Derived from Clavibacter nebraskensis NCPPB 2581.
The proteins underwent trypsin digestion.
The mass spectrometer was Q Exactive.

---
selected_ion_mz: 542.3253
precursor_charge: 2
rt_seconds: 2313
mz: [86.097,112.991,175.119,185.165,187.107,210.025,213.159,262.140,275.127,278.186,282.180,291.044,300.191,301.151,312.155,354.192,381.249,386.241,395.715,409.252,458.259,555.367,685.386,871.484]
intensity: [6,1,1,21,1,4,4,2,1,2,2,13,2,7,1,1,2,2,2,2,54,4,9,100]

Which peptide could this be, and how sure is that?
VISVNIPVDK
Estimated probability: 99%

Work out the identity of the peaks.
immonium L/I at 86.10, a2+ at 185.17, internal SV at 187.11, b2+ at 213.16, y2+ at 262.14, b3-H2O+ at 282.18, b3+ at 300.19, internal SVN at 301.15, internal PVD at 312.16, b4-H2O+ at 381.25, y4+ at 458.26, y6+ at 685.39, y8+ at 871.48

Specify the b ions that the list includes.
b2 and b3.

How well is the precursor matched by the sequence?
The expected m/z is 542.3241, making the error +2.3 ppm.